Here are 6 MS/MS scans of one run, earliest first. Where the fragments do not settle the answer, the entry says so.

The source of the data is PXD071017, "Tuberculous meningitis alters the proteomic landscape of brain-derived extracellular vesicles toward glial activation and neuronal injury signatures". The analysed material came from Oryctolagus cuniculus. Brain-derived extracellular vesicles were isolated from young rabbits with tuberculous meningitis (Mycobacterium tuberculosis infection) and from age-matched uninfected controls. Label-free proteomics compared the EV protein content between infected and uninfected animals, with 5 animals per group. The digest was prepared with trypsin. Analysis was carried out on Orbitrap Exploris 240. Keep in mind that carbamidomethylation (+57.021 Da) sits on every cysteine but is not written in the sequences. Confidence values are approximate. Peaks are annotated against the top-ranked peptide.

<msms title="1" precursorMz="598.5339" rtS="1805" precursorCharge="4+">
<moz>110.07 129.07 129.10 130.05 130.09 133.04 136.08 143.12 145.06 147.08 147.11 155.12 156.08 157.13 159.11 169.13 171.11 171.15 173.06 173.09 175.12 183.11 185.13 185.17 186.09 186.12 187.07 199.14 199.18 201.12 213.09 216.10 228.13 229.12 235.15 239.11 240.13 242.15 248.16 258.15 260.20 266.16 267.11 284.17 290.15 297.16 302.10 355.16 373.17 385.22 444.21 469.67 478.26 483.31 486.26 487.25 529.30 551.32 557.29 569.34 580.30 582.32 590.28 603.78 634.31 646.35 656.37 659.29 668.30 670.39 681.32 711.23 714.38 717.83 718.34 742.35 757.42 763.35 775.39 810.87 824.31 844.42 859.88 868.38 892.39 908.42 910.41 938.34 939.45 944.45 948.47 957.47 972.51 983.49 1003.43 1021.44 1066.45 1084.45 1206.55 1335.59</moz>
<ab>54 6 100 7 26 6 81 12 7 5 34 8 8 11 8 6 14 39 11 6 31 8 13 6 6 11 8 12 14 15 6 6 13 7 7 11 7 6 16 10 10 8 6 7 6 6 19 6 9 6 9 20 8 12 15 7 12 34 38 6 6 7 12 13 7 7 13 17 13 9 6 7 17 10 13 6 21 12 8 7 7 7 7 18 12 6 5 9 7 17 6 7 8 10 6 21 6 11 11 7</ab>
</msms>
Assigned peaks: y1+ +K (147.11) | y2+ +T (248.16) | y5+ +EQE (634.31) | y6+ +E (763.35) | y7+ +E (892.39) | y8+ +E (1021.44) | y10+ +GK (1206.55) | y10++ (603.78) | y11+ +E (1335.59) | y11++ (668.30) | y12++ +V (717.83) | y14++ +GE (810.87) | y15++ +N(deam) (868.38) | b2+ +KE (258.15) | b3+ +D (373.17) | b4+ +I (486.26) | b5+ +A (557.29) | b6+ +V (656.37) | b9+ +N(deam)GE (957.47) | y1-H2O+ (129.10) | y1-NH3+ (130.09) | y4-H2O+ (487.25) | y8-H2O+ (1003.43) | y11-H2O++ (659.29) | y15-NH3++ (859.88) | b2-H2O+ (240.13) | b3-H2O+ (355.16) | b9-H2O+ (939.45) | a5+ (529.30) | internal-N(deam)GE (302.10) | internal-EGKE (444.21) | y12++ M+1 (718.34)
ID: KEDIAVN(deam)GEVEGKEEEEQETK [90%]
Chemical formula: C98H159N25O44; Backbone bonds with an ion: 15 of 20; Precursor neutral mass: 2390.106 Da

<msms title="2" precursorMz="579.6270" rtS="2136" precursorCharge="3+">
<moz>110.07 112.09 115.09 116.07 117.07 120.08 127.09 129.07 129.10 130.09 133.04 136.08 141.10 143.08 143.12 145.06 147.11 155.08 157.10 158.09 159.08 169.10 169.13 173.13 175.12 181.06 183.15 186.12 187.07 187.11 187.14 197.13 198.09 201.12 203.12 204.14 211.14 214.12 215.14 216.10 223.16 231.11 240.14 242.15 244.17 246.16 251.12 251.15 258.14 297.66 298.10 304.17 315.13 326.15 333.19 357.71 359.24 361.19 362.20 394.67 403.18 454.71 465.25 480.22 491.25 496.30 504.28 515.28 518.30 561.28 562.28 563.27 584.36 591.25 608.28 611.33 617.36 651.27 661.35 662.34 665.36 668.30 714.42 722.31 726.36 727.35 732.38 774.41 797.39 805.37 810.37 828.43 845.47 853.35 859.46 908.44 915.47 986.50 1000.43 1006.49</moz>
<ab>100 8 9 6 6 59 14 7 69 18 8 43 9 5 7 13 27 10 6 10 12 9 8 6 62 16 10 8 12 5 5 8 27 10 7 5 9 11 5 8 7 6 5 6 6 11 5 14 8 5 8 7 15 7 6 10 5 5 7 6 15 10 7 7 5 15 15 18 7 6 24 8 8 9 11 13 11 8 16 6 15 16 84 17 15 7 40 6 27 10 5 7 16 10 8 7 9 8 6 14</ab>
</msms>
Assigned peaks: y1+ +R (175.12) | y4+ +ETL (518.30) | y5+ +F (665.36) | y5++ (333.19) | y6+ +Y (828.43) | y7+ +S (915.47) | y8+ +A (986.50) | b2+ +CH (298.10) | b8+ (908.44) | y1-NH3+ (158.09) | y3-H2O++ (186.12) | a1+ (133.04) | Imm-H (110.07) | Imm-R-NH3 (112.09) | Imm-F (120.08) | Imm-Y (136.08)
ID: CHKPVQASYFETLR via the M+1 peak [75%] / another sequence or form [25%]
Precursor neutral mass: 1735.859 Da (M+1 peak)

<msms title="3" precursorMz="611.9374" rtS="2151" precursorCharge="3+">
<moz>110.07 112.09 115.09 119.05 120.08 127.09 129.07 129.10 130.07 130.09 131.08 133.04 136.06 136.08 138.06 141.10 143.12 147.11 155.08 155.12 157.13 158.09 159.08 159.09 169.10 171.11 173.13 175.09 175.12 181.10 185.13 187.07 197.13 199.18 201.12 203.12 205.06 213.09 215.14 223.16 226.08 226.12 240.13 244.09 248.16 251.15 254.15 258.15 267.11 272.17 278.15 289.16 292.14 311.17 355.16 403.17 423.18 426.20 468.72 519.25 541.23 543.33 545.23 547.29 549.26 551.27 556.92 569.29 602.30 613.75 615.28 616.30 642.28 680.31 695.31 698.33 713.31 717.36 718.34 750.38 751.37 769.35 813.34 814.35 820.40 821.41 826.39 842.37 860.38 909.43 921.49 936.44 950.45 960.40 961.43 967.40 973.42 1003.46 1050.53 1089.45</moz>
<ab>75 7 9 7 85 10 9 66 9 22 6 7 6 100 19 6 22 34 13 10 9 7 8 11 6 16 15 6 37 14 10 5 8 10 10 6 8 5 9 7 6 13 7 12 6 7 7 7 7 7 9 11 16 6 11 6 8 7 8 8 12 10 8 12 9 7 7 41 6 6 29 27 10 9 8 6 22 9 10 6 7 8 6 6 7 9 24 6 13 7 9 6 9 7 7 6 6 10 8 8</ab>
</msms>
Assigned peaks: y1+ +K (147.11) | y2+ +M (278.15) | y5+ +PGH (569.29) | y6+ +E (698.33) | y8+ +GA (826.39) | y9+ +M(ox) (973.42) | b6+ (642.28) | b7+ +A (713.31) | b8+ +F (860.38) | y1-H2O+ (129.10) | y1-NH3+ (130.09) | y6-H2O+ (680.31) | b2-H2O+ (181.10) | b7-H2O+ (695.31) | b8-H2O+ (842.37) | a2+ (171.11) | internal-PQE (355.16) | internal-PGHM (423.18) | internal-PQEA (426.20) | internal-PQEAD (541.23) | Imm-H (110.07) | Imm-F (120.08)
ID: TPQEADAFM(ox)GAEPGHMK via the M+1 peak [99%]
Chemical formula: C77H117N21O27S2; Backbone bonds with an ion: 8 of 16; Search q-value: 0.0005; Precursor neutral mass: 1832.790 Da (M+1 peak)

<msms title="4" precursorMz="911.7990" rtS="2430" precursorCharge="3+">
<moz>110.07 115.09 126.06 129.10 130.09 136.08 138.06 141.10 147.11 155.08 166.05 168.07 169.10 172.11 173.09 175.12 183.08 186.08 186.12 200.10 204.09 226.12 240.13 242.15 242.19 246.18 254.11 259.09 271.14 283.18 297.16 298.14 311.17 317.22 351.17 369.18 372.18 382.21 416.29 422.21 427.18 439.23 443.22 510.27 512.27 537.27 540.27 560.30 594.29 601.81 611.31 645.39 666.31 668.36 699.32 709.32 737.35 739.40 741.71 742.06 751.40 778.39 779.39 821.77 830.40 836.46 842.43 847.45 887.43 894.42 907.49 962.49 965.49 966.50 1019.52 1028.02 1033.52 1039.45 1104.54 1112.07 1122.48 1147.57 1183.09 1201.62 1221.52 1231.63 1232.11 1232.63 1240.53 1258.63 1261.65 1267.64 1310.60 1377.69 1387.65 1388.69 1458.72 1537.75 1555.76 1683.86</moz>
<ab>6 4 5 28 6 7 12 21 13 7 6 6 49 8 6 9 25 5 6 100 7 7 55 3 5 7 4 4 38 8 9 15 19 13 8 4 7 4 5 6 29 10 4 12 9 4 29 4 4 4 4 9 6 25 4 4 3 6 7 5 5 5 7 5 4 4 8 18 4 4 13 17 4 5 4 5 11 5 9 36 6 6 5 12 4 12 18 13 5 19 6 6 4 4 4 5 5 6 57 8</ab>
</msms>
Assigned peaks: y1+ +K (147.11) | y2+ +V (246.18) | y3+ +A (317.22) | y4+ +V (416.29) | y6+ +QT (645.39) | y8+ +SD (847.45) | y9+ +N(deam) (962.49) | y10+ +A (1033.52) | y11+ +A (1104.54) | y12+ +P (1201.62) | y13+ +G (1258.63) | y14+ +E (1387.65) | y15+ +A (1458.72) | y16+ +P (1555.76) | y16++ (778.39) | y17+ +K (1683.86) | y17++ (842.43) | y20++ +EEL (1028.02) | y22++ +PA (1112.07) | y23++ +A (1147.57) | y24++ +A (1183.09) | y25++ +P (1231.63) | b2+ +AQ (200.10) | b3+ +A (271.14) | b5+ +PA (439.23) | b6+ +A (510.27) | y1-H2O+ (129.10) | y1-NH3+ (130.09) | y16-H2O+ (1537.75) | y20-NH3++ (1019.52) | b2-NH3+ (183.08) | b3-NH3+ (254.11) | b4-NH3+ (351.17) | b5-NH3+ (422.21) | a2+ (172.11) | internal-AP-CO (141.10) | internal-GP (155.08) | internal-AP (169.10) | internal-GPA (226.12) | internal-APA (240.13) | internal-LK (242.19) | internal-EE (259.09) | internal-QAP (297.16) | internal-PAE (298.14) | internal-APAA (311.17) | internal-APAE (369.18) | internal-EEL (372.18) | internal-PAEE (427.18) | internal-PAAPAE (537.27) | internal-PAEEL (540.27) | internal-PAEELK (668.36)
ID: AQAPAAPAEELKPAEGPAAN(deam)SDQTVAVK via the M+1 peak [90%]
Chemical formula: C117H190N32O43; Backbone bonds with an ion: 21 of 27; Precursor neutral mass: 2732.375 Da (M+1 peak)

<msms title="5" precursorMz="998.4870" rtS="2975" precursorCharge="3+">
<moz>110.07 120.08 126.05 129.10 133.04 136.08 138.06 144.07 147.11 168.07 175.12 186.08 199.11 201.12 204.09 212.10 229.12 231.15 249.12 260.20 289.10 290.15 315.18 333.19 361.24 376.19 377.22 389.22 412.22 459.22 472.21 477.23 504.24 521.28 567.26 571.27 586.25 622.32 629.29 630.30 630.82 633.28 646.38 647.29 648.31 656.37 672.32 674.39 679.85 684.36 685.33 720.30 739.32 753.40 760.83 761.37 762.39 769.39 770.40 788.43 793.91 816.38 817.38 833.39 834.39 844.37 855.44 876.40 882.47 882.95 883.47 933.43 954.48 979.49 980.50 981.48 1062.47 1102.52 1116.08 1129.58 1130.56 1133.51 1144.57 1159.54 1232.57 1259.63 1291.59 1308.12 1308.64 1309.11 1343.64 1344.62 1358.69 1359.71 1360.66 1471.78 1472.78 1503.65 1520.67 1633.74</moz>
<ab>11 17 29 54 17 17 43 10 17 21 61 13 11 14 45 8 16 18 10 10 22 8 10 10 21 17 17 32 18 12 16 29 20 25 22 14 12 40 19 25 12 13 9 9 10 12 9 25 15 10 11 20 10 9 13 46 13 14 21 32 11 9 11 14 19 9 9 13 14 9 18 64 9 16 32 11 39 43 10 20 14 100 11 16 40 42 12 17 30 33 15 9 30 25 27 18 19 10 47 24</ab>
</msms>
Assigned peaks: y1+ +R (175.12) | y2+ +D (290.15) | y3+ +V (389.22) | y4+ +D (504.24) | y5+ +E (633.28) | y6+ +K (761.37) | y7+ +D (876.40) | y8+ +G (933.43) | y9+ +E (1062.47) | y10+ +A (1133.51) | y10++ (567.26) | y11+ +V (1232.57) | y12+ +Q (1360.66) | y13+ +C (1520.67) | y13++ (760.83) | y14+ +I (1633.74) | y14++ (817.38) | y20++ (1102.52) | y21++ +N (1159.54) | y24++ +PTV (1308.12) | b3+ +KTF (377.22) | b6+ +PTV (674.39) | b7+ +N (788.43) | b12+ (1259.63) | b13+ +V (1358.69) | b13++ (679.85) | b14+ +I (1471.78) | y12-NH3++ (672.32) | y13-NH3+ (1503.65) | b6-H2O+ (656.37) | b7-H2O+ (770.40) | internal-PT (199.11) | internal-TV (201.12) | internal-NP (212.10) | internal-EV (229.12) | internal-TF (249.12) | internal-CQ (289.10) | internal-PTVN (412.22) | internal-PSTGE (472.21) | internal-PSTGEV (571.27) | Imm-F (120.08) | Imm-C(cam) (133.04) | b14+ M+1 (1472.78)
ID: KTFPTVNPSTGEVICQVAEGDKEDVDR via the M+2 peak [99%]
Chemical formula: C126H203N35O47S; Backbone bonds with an ion: 18 of 26; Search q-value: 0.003; Precursor neutral mass: 2992.439 Da (M+2 peak)

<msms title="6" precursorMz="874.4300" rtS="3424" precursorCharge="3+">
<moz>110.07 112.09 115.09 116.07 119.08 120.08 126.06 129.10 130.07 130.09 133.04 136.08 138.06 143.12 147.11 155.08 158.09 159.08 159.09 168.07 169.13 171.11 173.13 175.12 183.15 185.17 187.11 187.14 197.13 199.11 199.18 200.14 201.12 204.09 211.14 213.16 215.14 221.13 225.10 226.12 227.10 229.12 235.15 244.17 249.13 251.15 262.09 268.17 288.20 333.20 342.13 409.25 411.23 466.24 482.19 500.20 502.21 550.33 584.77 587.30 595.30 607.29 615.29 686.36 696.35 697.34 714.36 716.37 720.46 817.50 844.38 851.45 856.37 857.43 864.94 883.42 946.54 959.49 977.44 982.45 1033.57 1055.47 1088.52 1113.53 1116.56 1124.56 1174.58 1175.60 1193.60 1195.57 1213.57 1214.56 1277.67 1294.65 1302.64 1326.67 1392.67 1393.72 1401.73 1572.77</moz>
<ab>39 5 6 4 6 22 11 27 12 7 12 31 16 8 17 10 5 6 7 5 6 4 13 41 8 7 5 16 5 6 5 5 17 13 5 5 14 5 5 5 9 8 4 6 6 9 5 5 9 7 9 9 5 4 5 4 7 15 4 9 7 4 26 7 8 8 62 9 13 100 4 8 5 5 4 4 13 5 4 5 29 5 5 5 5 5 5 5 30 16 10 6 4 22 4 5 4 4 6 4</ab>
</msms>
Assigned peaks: y1+ +R (175.12) | y2+ +L (288.20) | y4+ +YV (550.33) | y7+ +PGI (817.50) | y7++ (409.25) | y8+ +E (946.54) | y9+ +S (1033.57) | y10+ +C (1193.60) | y11+ +T (1294.65) | b4+ (502.21) | b5+ +L (615.29) | b6+ +V (714.36) | b9+ +PED (1055.47) | b11++ +GT (607.29) | y1-NH3+ (158.09) | y10-H2O+ (1175.60) | b6-H2O+ (696.35) | b6-NH3+ (697.34) | a5+ (587.30) | a6+ (686.36) | internal-GI-CO (143.12) | internal-PG (155.08) | internal-GT (159.08) | internal-VP-CO (169.13) | internal-GI (171.11) | internal-LV-CO (185.17) | internal-TL-CO (187.14) | internal-VP (197.13) | internal-PE-CO (199.11) | internal-LV (213.16) | internal-TL (215.14) | internal-SH (225.10) | internal-PE (227.10) | internal-HL (251.15) | internal-TC (262.09) | internal-PGI (268.17) | internal-PED (342.13) | internal-PEDGT (500.20) | Imm-H (110.07) | Imm-R-NH3 (112.09) | Imm-C(cam) (133.04) | Imm-Y (136.08)
ID: YNSHLVPEDGTLTCSEPGIYVLR via the M+1 peak [99%]
Chemical formula: C115H178N30O38S; Backbone bonds with an ion: 13 of 22; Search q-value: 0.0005; Precursor neutral mass: 2620.268 Da (M+1 peak)